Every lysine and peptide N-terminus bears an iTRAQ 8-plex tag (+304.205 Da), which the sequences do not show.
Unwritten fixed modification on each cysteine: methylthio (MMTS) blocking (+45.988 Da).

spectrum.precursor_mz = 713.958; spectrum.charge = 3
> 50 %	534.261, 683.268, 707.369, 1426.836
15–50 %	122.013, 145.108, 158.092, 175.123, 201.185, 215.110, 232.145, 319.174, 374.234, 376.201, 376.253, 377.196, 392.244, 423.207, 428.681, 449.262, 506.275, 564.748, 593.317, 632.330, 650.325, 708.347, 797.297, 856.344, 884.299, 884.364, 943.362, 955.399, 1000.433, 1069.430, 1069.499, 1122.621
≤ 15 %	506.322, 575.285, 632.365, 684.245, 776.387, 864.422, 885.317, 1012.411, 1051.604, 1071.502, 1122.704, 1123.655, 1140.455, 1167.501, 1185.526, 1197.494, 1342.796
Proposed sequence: SGGSGGCSGAGGASNCGTGSGR, probability 0.99
PTMs: only the fixed ones | Elemental formula: C70[13C]7H130N29[15N]O33S4 | Monoisotopic mass: 2138.8505 Da | Backbone bonds with an ion: 16 of 21 | Species: Homo sapiens
Labelled peaks: y1-NH3 = 158.092, y1 = 175.123, y2-NH3 = 215.110, y2 = 232.145, y3 = 319.174, y4 = 376.201, b1 = 392.244, b2 = 449.262, y6 = 534.261, b4 = 593.317, b5-H2O = 632.330, y7 = 683.268, b6 = 707.369, y8 = 797.297, b7 = 856.344, b9 = 1000.433, y11 = 1012.411, y12 = 1069.430, y13 = 1140.455, b12-H2O = 1167.501, y14 = 1197.494

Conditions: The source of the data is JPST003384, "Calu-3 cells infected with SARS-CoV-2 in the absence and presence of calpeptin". The sample was sourced from Homo sapiens. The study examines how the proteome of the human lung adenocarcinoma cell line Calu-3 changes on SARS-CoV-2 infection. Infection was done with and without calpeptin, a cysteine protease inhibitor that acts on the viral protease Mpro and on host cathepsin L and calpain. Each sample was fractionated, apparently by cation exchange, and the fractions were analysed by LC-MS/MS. Protease: trypsin. Instrument of acquisition: TripleTOF 5600.